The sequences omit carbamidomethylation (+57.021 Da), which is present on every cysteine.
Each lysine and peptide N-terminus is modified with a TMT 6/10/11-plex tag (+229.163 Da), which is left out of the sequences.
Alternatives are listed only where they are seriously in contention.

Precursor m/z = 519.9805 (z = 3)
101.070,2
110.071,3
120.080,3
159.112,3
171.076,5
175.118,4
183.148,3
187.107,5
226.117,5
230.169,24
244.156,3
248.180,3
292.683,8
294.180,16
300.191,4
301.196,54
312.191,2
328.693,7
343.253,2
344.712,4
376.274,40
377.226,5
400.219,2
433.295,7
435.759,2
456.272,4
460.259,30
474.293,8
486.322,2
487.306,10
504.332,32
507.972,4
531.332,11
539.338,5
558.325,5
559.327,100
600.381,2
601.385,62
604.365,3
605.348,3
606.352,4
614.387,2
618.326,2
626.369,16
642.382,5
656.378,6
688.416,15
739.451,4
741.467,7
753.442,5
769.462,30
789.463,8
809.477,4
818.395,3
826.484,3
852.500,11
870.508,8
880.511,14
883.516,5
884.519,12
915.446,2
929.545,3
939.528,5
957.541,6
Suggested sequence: TEVPLTSPQK
Reliability: 0.99
Mods: only the fixed ones | Chemical formula: C64[13C]8H122N14[15N]2O21 | Theoretical neutral mass: 1556.9180 Da | Error: +1.1 ppm | Explained intensity: 75% | Cleavages seen: 8 of 9 | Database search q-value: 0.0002 | Protein's organism: Felis catus | Observed mass: 1556.920 Da
Annotated peaks:
- 559.327: b3
- 601.385: y3
- 301.196: y3^2+
- 376.274: y1
- 504.332: y2
- 460.259: b2
- 769.462: b5
- 230.169: tag ion
- 294.180: int. PLT-18
- 688.416: y4
- 852.500: b6-18
- 531.332: a3
- 487.306: y2-17
- 870.508: b6
- 789.463: y5
- 292.683: y3-17^2+
- 741.467: a5
- 656.378: b4
- 957.541: b7
- 939.528: b7-18
- 226.117: int. PQ
- 344.712: y4^2+
- 605.348: y9-18^2+
- 929.545: a7
- 244.156: y2-17^2+
- 312.191: int. PLT
- 101.070: immonium Q
- 486.322: y2-18

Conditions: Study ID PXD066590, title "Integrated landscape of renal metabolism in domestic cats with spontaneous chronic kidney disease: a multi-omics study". Sample source (organism): Felis catus. Experimental condition: material: kidney cortex. The proteins were cleaved with trypsin. Source instrument: Orbitrap Fusion Lumos.